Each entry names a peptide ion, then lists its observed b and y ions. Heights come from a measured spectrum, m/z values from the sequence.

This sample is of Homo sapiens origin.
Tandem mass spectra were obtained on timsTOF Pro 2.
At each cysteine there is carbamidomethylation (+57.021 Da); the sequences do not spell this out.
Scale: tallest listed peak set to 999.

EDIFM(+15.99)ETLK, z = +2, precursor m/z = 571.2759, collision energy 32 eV
peak 260.197 / 212 y2
peak 361.245 / 141 y3
peak 490.287 / 336 y4
peak 637.323 / 548 y5
peak 784.391 / 999 y6
peak 897.475 / 248 y7
peak 1012.502 / 256 y8

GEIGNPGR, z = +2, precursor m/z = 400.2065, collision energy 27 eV
peak 329.193 / 446 y3
peak 443.236 / 146 y4
peak 500.258 / 845 y5
peak 613.342 / 999 y6
peak 625.294 / 39 b7

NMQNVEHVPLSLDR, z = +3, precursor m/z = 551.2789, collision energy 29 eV
peak 246.091 / 394 b2
peak 350.703 / 468 y6²⁺
peak 374.149 / 147 b3
peak 468.767 / 315 y8²⁺
peak 476.719 / 510 b8²⁺
peak 488.192 / 216 b4
peak 490.262 / 326 y4
peak 525.245 / 137 b9²⁺
peak 587.261 / 289 b5
peak 603.346 / 310 y5
peak 639.844 / 510 y11²⁺
peak 700.399 / 999 y6
peak 703.873 / 442 y12²⁺
peak 769.393 / 415 y13²⁺
peak 799.467 / 410 y7
peak 853.362 / 273 b7
peak 936.526 / 394 y8
peak 952.431 / 205 b8
peak 1065.569 / 289 y9